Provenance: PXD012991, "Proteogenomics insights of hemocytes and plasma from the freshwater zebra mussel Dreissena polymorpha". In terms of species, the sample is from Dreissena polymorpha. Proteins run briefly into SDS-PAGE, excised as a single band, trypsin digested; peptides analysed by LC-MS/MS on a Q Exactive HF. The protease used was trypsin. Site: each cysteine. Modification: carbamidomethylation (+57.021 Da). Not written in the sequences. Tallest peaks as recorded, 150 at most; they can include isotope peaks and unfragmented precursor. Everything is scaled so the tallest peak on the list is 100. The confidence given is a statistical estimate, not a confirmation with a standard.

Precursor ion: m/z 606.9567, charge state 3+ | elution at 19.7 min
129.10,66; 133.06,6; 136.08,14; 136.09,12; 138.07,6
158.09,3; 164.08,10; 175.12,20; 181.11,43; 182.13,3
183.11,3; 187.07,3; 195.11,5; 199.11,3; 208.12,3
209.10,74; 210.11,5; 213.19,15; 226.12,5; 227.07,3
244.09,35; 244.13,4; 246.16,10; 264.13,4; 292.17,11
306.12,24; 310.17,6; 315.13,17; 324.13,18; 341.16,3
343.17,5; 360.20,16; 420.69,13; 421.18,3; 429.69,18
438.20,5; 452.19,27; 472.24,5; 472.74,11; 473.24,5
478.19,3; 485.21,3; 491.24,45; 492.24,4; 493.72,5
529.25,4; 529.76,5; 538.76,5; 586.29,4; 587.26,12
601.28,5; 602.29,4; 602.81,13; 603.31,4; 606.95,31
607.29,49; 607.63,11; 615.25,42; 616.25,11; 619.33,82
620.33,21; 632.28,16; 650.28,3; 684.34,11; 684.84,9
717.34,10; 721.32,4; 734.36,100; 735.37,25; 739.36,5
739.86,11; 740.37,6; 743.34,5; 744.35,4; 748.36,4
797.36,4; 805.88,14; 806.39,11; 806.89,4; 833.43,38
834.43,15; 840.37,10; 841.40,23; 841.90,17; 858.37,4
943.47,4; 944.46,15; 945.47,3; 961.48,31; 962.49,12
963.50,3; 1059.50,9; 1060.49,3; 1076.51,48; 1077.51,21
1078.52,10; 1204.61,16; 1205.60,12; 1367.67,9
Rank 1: HADQYKDQVDKMNAR
Chance of being right: 99%
Alternatives: none
Mods: none; Molecular formula: C75H119N25O26S; Monoisotopic mass: 1817.8479 Da; Precursor error: +0.2 ppm; Matched intensity: 86%; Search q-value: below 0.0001; Observed mass: 1817.848 Da
Peaks accounted for: immonium Y (136.08) | y1-NH3 (158.09) | y1 (175.12) | a2 (181.11) | internal AD (187.07) | b2 (209.10) | b2 isotope (210.11) | internal DQ (244.09) | internal KD (244.13) | y2 (246.16) | internal YK (292.17) | b3-H2O (306.12) | y5^2 (310.17) | internal ADQ (315.13) | b3 (324.13) | y3-NH3 (343.17) | y3 (360.20) | b7-H2O^2 (420.69) | b7-NH3^2 (421.18) | b7^2 (429.69) | b4 (452.19) | y8-H2O^2 (472.24) | y8-NH3^2 (472.74) | y8-NH3^2 isotope (473.24) | internal ADQY (478.19) | b8-NH3^2 (485.21) | y4 (491.24) | y4 isotope (492.24) | b8^2 (493.72) | y9-H2O^2 (529.76) | y9^2 (538.76) | a5 (587.26) | parent-NH3^3 (601.28) | y10^2 (602.81) | y10^2 isotope (603.31) | parent^3 (606.95) | parent^3 isotope (607.29) | parent^3 2nd isotope (607.63) | b5 (615.25) | b5 isotope (616.25) | y5 (619.33) | y5 isotope (620.33) | y11^2 (684.34) | y11^2 isotope (684.84) | y6-NH3 (717.34) | y6 (734.36) | y6 isotope (735.37) | y12-H2O^2 (739.36) | y12-NH3^2 (739.86) | y12-NH3^2 isotope (740.37) | b6 (743.34) | b6 isotope (744.35) | y12^2 (748.36) | y13-NH3^2 (797.36) | y13^2 (805.88) | y13^2 isotope (806.39) | y13^2 2nd isotope (806.89) | y7 (833.43) | y7 isotope (834.43) | b7-H2O (840.37) | y14^2 (841.40) | y14^2 isotope (841.90) | b7 (858.37) | y8-H2O (943.47) | y8-NH3 (944.46) | y8 (961.48) | y8 isotope (962.49) | y9-NH3 (1059.50) | y9-NH3 isotope (1060.49) | y9 (1076.51) | y9 isotope (1077.51) | y9 2nd isotope (1078.52) | y10 (1204.61) | y11 (1367.67)